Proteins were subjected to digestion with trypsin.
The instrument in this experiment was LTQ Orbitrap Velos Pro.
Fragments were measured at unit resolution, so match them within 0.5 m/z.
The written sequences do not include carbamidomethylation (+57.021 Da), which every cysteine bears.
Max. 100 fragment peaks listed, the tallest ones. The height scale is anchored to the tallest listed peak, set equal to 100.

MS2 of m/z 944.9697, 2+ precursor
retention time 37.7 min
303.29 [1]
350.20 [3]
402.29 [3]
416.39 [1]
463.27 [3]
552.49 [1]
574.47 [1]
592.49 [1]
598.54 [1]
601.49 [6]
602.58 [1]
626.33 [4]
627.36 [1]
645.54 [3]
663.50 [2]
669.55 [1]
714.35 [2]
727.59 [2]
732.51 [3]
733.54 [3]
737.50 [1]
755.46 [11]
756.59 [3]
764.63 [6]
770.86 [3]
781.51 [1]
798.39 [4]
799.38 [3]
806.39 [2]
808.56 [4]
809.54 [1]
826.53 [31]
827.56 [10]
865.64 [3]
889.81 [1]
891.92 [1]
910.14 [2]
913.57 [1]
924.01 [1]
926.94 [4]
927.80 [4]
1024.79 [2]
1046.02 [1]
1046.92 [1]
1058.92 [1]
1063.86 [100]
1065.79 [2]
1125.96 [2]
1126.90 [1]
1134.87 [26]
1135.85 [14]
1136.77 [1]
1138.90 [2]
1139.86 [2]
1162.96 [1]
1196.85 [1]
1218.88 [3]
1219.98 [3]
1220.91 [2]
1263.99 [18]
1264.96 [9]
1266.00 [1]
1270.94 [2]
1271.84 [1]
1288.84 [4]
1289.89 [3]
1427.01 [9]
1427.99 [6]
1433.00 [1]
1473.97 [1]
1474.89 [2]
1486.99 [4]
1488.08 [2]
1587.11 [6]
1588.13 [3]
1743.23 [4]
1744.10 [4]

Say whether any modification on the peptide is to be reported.
No, none to report.

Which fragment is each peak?
350.20: b3; 463.27: b4; 601.49: y6; 602.58: y6+i; 626.33: b5; 627.36: b5+i; 755.46: b6; 756.59: b6+i; 764.63: y7; 770.86: y14²⁺; 808.56: b7-H2O; 809.54: b7-H2O+i; 826.53: b7; 827.56: b7+i; 865.64: y8; 1063.86: y10; 1134.87: y11; 1135.85: y11+i; 1263.99: y12; 1264.96: y12+i; 1270.94: b11-H2O; 1271.84: b11-H2O+i; 1288.84: b11; 1289.89: b11+i; 1427.01: y13; 1427.99: y13+i; 1587.11: b14; 1588.13: b14+i; 1743.23: b16; 1744.10: b16+i

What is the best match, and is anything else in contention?
DYALYEAPTTYGQIGVK, confident